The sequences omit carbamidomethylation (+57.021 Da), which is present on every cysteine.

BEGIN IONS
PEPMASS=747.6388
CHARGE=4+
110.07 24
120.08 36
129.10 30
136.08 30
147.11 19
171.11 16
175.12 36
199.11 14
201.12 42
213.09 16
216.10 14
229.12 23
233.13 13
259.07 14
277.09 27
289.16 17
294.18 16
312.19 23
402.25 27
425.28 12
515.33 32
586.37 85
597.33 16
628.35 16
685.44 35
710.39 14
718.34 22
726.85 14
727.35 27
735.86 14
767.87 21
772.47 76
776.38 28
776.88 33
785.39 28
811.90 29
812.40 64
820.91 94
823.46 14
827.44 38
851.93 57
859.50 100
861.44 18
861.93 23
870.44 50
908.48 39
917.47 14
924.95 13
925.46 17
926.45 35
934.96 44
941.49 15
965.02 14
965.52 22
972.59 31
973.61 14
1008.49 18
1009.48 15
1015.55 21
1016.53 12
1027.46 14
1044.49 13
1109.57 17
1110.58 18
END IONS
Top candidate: QSPEHNLTHPELSVAVEM(ox)LSSVALINR
P(correct): 0.99
Modifications: oxidation on M18
Monoisotopic mass: 2986.5182 Da
Intensity explained: 65%
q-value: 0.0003
From protein: Ras GTPase-activating-like protein IQGAP1 (IQGAP1, P46940)
Position in protein: 439-465
Measured neutral mass: 2986.526 Da
Identified fragments:
y1 175.12
y2 289.16
y3 402.25
y4 515.33
y5 586.37
y6 685.44
y7 772.47
y8 859.50
y9 972.59
b2 216.10
b9 1044.49
b13^2 735.86
b14^2 785.39
b15^2 820.91
b16^2 870.44
b17^2 934.96
b18^2 1008.49
b9-17 1027.46
b13-18^2 726.85
b13-17^2 727.35
b14-18^2 776.38
b14-17^2 776.88
b15-18^2 811.90
b15-17^2 812.40
b16-18^2 861.44
b16-17^2 861.93
b17-17^2 926.45
internal-VA 171.11
internal-LS 201.12
internal-VE 229.12
internal-EM(ox)-18 259.07
internal-EM(ox) 277.09
internal-PELSVA 597.33
H immonium 110.07

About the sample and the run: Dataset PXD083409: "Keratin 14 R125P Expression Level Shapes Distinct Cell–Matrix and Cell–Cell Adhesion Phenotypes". Biological source: Homo sapiens. The protease here was trypsin. MS/MS acquired on Q Exactive HF.